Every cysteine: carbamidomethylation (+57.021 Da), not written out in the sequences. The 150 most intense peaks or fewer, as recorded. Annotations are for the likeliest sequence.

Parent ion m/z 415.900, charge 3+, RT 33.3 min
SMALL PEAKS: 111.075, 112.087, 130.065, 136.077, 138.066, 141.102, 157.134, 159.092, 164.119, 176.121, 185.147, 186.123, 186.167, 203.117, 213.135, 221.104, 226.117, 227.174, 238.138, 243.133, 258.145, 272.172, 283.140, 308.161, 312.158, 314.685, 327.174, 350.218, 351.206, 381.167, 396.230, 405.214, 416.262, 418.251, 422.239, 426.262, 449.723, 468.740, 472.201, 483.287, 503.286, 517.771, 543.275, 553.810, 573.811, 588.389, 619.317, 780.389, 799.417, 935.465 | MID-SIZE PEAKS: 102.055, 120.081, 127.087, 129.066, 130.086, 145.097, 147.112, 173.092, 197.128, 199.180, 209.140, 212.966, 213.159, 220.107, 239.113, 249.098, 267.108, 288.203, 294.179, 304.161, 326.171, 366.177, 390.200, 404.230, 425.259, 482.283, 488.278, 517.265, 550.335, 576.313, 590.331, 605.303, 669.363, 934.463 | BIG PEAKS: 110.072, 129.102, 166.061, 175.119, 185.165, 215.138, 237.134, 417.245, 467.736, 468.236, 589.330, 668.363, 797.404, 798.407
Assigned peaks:
mz,ion
110.07,immonium H
185.17,a_2+
797.40,y_6+
668.36,y_5+
467.74,y_7++
175.12,y_1+
237.13,internal VH
798.41,y_6+ iso1
468.24,y_7++ iso1
267.11,internal HE
482.28,y_4+
669.36,y_5+ iso1
288.20,y_2+
213.16,b_2+
366.18,internal VHE
209.14,internal VH-CO
934.46,y_7+
326.17,y_5-NH3++
239.11,internal HE-CO
425.26,y_3+
249.10,internal HE-H2O
102.06,immonium E
390.20,y_6-H2O++
517.27,y_8++
799.42,y_6+ iso2
312.16,y_7+++
350.22,internal IVH
213.14,y_3++
186.17,a_2+ iso1
517.77,y_8++ iso1
381.17,internal WGH
935.47,y_7+ iso1
176.12,y_1+ iso1
483.29,y_4+ iso1
159.09,immonium W
111.08,immonium H iso1
573.81,y_9++
468.74,y_7++ iso2
238.14,internal VH iso1
426.26,y_3+ iso1
112.09,immonium R-NH3
Best candidate: VIVHEWGHLR - 0.99
Modifications: none
Molecular formula: C58H88N18O13
Monoisotopic mass: 1244.6778 Da
Explained intensity: 58%
Neutral mass: 1244.678 Da

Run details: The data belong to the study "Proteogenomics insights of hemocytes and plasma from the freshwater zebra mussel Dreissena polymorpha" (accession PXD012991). Taxon: Dreissena polymorpha. The proteins were cleaved with trypsin. The instrument in this experiment was Q Exactive.